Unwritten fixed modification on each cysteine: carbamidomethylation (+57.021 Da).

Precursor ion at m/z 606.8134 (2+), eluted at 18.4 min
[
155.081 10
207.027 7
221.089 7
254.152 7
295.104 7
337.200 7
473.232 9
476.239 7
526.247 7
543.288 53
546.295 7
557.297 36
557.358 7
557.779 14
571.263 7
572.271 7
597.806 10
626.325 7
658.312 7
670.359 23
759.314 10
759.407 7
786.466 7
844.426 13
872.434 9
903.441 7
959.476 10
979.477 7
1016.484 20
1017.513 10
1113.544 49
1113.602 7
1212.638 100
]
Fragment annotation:
254.152  b3
543.288  y5
597.806  parent-18^2
658.312  y6
872.434  y8
959.476  y9
1016.484  y10
1113.544  y11
Rank 1: VPGSLTDPEAAR, probability 99%
Modifications: none
Molecular formula: C51H85N15O19
Matched intensity: 33%
Order not fixed by the main ion series: L5-T6, P8-R12

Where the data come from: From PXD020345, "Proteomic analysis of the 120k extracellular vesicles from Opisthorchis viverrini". Sample from Opisthorchis viverrini. Sample conditions: material: 120k extracellular vesicles from adult worm excretory/secretory products; medium: RPMI 1640 with 1% glucose; fraction: gel slice 2. Digestion: trypsin. Mass spectrometer used: TripleTOF 6600.